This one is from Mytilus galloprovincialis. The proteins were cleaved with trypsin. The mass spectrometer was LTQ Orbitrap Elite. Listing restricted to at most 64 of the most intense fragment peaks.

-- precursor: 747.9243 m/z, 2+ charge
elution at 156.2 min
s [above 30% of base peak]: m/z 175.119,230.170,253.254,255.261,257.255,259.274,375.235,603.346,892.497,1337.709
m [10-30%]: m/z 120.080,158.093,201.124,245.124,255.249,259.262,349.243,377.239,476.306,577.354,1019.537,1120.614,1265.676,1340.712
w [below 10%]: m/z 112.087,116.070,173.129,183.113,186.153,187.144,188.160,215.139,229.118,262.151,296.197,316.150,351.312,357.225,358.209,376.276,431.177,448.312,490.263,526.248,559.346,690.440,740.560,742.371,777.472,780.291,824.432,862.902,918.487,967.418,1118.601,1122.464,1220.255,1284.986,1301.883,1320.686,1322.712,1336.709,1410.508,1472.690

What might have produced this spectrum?
[TMT6plex]-FVTLSDLDLSR, very strong

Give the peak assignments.
230.170 cleaved tag | 375.235 y3 | 892.497 b6 | 175.119 y1 | 603.346 y5 | 377.239 b1 | 349.243 a1 | 577.354 b3 | 1120.614 b8 | 476.306 b2 | 245.124 y2-NH3 | 1019.537 y9 | 158.093 y1-NH3 | 120.080 F immonium | 431.177 internal SDLD | 690.440 b4 | 777.472 b5 | 316.150 internal LSD | 358.209 y3-NH3 | 262.151 y2 | 490.263 y4 | 448.312 a2 | 1118.601 y10 | 559.346 b3-H2O | 357.225 y3-H2O | 112.087 R-NH3 immonium | 918.487 y8

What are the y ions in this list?
y1, y2, y3, y4, y5, y8, y9 and y10.